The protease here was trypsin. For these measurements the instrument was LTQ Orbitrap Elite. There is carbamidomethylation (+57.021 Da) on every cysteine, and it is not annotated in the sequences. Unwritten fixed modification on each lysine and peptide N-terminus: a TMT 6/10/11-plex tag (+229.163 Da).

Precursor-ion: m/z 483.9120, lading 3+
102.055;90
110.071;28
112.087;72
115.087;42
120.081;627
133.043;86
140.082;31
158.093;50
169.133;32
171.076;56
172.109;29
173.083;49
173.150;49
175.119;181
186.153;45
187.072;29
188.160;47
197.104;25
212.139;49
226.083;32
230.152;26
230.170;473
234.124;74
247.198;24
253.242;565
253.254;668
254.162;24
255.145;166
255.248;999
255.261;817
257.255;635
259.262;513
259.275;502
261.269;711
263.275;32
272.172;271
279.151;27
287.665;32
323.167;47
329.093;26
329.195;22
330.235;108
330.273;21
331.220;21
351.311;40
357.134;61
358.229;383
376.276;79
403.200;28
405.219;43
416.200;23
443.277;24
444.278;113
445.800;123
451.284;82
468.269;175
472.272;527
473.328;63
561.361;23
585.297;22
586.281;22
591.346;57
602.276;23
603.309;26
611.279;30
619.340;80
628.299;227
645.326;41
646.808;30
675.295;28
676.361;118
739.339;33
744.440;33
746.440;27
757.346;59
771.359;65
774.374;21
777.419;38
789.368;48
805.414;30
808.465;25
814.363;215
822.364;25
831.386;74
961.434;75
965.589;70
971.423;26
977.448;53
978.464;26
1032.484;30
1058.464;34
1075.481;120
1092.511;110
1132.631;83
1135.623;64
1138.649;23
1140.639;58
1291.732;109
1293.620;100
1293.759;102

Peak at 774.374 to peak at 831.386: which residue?
Gap 57.012: glycine (G), residue mass 57.021.

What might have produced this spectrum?
* QNFGECGRPR - 99%

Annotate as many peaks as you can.
102.06 Imm-E, 112.09 Imm-R-NH3, 120.08 Imm-F, 133.04 Imm-C(cam), 158.09 y1-NH3, 175.12 y1, 230.17 whole tag, 254.16 y2-H2O, 255.15 y2-NH3, 272.17 y2, 323.17 y5++, 330.24 a1, 358.23 b1, 416.20 y7++, 444.28 a2, 468.27 y4-NH3, 472.27 b2, 591.35 a3, 619.34 b3, 628.30 y5-NH3, 645.33 y5, 676.36 b4, 757.35 y6-NH3, 774.37 y6, 814.36 y7-NH3, 831.39 y7, 961.43 y8-NH3, 978.46 y8, 1075.48 y9-NH3, 1092.51 y9

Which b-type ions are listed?
b1, b2, b3 and b4.

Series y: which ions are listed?
y1, y2, y5, y6, y7, y8 and y9.